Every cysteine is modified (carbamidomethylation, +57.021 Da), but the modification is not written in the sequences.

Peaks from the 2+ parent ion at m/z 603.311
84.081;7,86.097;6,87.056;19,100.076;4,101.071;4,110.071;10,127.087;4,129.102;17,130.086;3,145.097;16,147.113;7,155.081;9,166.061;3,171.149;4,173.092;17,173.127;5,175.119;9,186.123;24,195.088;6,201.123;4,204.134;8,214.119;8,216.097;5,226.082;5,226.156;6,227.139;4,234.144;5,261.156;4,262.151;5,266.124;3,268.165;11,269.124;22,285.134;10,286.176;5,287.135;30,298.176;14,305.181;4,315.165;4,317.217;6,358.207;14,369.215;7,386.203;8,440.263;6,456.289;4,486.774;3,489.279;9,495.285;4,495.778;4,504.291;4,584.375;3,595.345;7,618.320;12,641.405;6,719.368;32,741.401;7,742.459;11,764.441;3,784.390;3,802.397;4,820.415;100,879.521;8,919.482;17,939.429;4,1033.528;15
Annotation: 175.119: y_1 +R, 262.151: y_2 +S, 489.279: y_4 +NL, 618.320: y_5 +E, 719.368: y_6 +T, 820.415: y_7 +T, 919.482: y_8 +V, 1033.528: y_9 +N, 173.092: b_2 +AT, 287.135: b_3 +N, 386.203: b_4 +V, 358.207: y_3-17, 155.081: b_2-18, 269.124: b_3-18, 145.097: a_2, 173.127: int(VT-28), 186.123: int(NV-28), 201.123: int(VT), 214.119: int(NV), 216.097: int(TN), 315.165: int(TNV), 86.097: Imm-L/I, 87.056: Imm-N
Top candidate: ATNVTTENLSR
Confidence in the match: 99%
Next best: -
Modified residues: none; Chemical formula: C48H84N16O20; Theoretical neutral mass: 1204.6048 Da; Matched intensity: 62%; Bond coverage: 8 of 10; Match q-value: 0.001; Protein match: Microtubule-associated protein RP/EB family member 1 (100116194, A0A7M7HB47); Residues: 7-17; Precursor neutral mass: 1204.607 Da; Residues the ladder does not order: A1-T2, N8-L9

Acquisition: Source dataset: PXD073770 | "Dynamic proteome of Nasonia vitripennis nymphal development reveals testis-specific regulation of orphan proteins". The sample is from Nasonia vitripennis. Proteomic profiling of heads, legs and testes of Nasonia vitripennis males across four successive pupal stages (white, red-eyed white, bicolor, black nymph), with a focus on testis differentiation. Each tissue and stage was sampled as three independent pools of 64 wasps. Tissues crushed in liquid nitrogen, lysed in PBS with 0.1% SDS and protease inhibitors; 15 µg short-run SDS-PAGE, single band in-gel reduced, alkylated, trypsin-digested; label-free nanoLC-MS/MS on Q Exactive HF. Digest: trypsin. Mass spectrometer used: Q Exactive HF.